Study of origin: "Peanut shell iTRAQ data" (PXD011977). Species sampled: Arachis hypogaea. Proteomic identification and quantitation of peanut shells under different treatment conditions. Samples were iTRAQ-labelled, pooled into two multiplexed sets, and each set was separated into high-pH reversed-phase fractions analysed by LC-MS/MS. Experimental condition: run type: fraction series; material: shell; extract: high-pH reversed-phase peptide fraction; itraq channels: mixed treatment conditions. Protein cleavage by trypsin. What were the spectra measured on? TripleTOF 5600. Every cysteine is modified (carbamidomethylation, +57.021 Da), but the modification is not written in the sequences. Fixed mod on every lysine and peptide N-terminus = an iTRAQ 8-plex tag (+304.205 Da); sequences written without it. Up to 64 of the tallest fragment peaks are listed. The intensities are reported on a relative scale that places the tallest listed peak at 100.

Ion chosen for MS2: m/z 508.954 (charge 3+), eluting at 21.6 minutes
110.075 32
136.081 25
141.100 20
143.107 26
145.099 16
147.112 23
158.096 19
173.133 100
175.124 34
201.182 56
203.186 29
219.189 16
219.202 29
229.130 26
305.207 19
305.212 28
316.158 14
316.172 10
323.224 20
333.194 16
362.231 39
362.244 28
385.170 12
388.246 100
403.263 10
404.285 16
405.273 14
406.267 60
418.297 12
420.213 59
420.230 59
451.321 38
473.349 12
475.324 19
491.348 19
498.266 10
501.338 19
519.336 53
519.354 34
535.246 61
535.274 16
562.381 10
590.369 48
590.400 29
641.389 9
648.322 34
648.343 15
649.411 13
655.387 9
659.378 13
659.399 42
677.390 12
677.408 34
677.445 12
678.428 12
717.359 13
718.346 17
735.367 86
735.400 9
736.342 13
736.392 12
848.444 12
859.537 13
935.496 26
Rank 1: TLASISLDSSAR
Confidence: confident, 99%
Mods: only the fixed ones; Matched intensity: 36%; Cleavages seen: 9 of 11; Species: Arachis hypogaea; Precursor neutral mass: 1523.840 Da
Assignments:
y2-NH3 229.13
cleaved tag 305.21
y3-NH3 316.16
y3 333.19
b1 406.27
y4 420.21
a2 491.35
b2-H2O 501.34
b2 519.34
y5 535.25
a3 562.38
y6 648.32
b4-H2O 659.40
b4 677.41
y7-H2O 717.36
y7-NH3 718.35
y7 735.37
y8 848.44
y9 935.50